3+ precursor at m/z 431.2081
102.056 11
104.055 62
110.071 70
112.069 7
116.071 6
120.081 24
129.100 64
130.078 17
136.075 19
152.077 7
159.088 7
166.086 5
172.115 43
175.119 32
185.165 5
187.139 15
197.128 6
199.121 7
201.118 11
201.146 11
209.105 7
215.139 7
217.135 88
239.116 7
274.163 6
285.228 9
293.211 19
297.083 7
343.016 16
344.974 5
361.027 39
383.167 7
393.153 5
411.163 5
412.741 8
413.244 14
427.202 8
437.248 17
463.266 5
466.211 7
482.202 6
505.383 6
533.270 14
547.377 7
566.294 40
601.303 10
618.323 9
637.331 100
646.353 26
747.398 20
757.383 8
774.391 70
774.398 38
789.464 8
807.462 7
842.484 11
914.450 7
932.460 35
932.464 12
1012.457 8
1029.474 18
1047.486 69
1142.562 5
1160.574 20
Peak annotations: 175.119 [y1 +R]; 437.248 [y3 +YV]; 566.294 [y4 +E]; 637.331 [y5 +A]; 774.391 [y6 +H]; 932.460 [y8 +GT]; 1047.486 [y9 +D]; 1160.574 [y10 +I]; 914.450 [y8-H2O]; 1029.474 [y9-H2O]; 1142.562 [y10-H2O]; 217.135 [a2]; 209.105 [int(HA)]; 239.116 [int(TH)]; 411.163 [int(DGTH)]; 102.056 [Imm-E]; 110.071 [Imm-H]; 136.075 [Imm-Y]
Best match: MIDGTHAEYVR
Estimated confidence: confident
Modifications: none
Precursor error: -0.2 ppm
Matched intensity: 49%
Backbone bonds with an ion: 8 of 10
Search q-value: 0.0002
Precursor neutral mass: 1290.602 Da
Order not shown by the fragments: G4-T5, Y9-V10

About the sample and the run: Proteolytic enzyme: trypsin.